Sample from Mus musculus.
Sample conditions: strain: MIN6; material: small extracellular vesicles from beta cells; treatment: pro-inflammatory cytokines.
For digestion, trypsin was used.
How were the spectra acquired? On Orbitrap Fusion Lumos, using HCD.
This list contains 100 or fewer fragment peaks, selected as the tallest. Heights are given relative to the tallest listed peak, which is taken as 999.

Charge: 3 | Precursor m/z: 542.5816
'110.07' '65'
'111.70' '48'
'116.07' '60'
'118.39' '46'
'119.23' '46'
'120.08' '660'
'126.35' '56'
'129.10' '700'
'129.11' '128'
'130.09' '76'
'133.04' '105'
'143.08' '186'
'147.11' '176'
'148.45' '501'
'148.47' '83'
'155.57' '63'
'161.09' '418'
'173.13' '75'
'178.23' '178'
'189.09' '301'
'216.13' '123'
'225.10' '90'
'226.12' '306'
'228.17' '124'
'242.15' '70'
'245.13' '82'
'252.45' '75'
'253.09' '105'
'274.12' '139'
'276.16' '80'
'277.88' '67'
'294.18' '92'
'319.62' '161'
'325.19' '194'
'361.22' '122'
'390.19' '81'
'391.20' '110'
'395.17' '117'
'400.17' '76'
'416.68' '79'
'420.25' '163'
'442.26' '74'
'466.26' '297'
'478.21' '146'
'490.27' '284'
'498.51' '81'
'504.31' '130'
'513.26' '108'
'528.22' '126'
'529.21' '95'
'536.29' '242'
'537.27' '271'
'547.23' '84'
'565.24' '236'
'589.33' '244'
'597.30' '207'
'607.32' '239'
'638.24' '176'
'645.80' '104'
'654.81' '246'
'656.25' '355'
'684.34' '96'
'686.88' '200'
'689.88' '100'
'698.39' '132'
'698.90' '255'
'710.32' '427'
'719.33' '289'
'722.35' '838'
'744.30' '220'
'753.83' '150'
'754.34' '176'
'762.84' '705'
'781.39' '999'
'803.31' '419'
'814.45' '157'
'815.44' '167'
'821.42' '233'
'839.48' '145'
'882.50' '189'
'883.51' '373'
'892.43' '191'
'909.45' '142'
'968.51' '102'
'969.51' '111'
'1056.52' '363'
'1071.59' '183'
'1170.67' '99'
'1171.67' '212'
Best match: TSEDHFQPFFNEK
P(correct): 99%
Monoisotopic mass: 1624.7158 Da | Bonds covered: 11 of 12 | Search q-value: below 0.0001 | Taxon: Bos taurus | Neutral mass: 1624.723 Da | Stretches of unproven order: F10-N11
Peak labels: 147.11 (y1), 276.16 (y2), 537.27 (y4), 684.34 (y5), 781.39 (y6), 391.20 (y6++), 909.45 (y7), 1056.52 (y8), 597.30 (y9++), 654.81 (y10++), 719.33 (y11++), 762.84 (y12++), 189.09 (b2), 129.10 (y1-H2O), 130.09 (y1-NH3), 892.43 (y7-NH3), 645.80 (y10-H2O++), 710.32 (y11-H2O++), 753.83 (y12-H2O++), 754.34 (y12-NH3++), 161.09 (a2), 529.21 (int. EDHF), 110.07 (Imm-H), 120.08 (Imm-F)